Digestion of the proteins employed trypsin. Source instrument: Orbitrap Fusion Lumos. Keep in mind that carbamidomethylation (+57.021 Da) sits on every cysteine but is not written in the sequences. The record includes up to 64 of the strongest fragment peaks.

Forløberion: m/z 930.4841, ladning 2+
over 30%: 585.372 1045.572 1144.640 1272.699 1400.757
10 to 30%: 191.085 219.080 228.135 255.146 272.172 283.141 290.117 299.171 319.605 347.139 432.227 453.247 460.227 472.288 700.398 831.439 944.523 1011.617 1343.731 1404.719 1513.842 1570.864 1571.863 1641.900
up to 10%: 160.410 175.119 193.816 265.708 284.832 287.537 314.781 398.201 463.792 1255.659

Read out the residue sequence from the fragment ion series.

Taking the precursor at m/z 930.4841 with its charge of 2+, we get a neutral mass of 1858.954 Da.

Start at 19.018 (water plus a proton) and follow the y series from the C-terminus:
y1 175.119: +156.101 = R
y2 272.172: +97.053 = P
y4 472.288: +200.116 = a gap, perhaps L/I + S, or T + V
y5 585.372: +113.084 = L/I
y6 700.398: +115.026 = D
y7 831.439: +131.041 = M
y8 944.523: +113.084 = L/I
y9 1045.572: +101.049 = T
y10 1144.640: +99.068 = V
y11 1272.699: +128.059 = Q
y12 1343.731: +71.032 = A
y13 1400.757: +57.026 = G
y14 1513.842: +113.085 = L/I
y15 1570.864: +57.022 = G
y16 1641.900: +71.036 = A
Going from the last y ion to the whole peptide (MH+): 218.06 = a gap, perhaps A + M(+15.99), or M + S

b series from the N-terminal end, starting value H+ (1.007):
b2 219.080: +218.073 = a gap, perhaps A + M(+15.99), or M + S
b3 290.117: +71.037 = A
b4 347.139: +57.022 = G
b5 460.227: +113.088 = L/I

Reading, N- to C-terminus: (218.073 Da)AGLGAQVTLMDL(200.116 Da)PR (unresolved stretches are given as masses). Mass does not tell L from I, so L stands for either.

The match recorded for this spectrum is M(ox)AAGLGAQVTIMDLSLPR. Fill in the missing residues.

218.073: M(ox)A, 218.073 by calculation
200.116: SL, 200.116 by calculation
Peptide mass: 1858.964 Da (calculated).

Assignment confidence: good
Ion assignments:
| m/z | ion |
|---|---|
| 175.119 | y1 |
| 191.085 | a2 |
| 219.080 | b2 |
| 228.135 | int QV |
| 255.146 | y2-NH3 |
| 272.172 | y2 |
| 283.141 | b4-CH4SO |
| 290.117 | b3 |
| 299.171 | int AQV |
| 347.139 | b4 |
| 432.227 | a5 |
| 453.247 | b6-CH4SO |
| 460.227 | b5 |
| 472.288 | y4 |
| 585.372 | y5 |
| 700.398 | y6 |
| 831.439 | y7 |
| 944.523 | y8 |
| 1045.572 | y9 |
| 1144.640 | y10 |
| 1272.699 | y11 |
| 1343.731 | y12 |
| 1400.757 | y13 |
| 1513.842 | y14 |
| 1570.864 | y15 |
| 1571.863 | y15 iso1 |
| 1641.900 | y16 |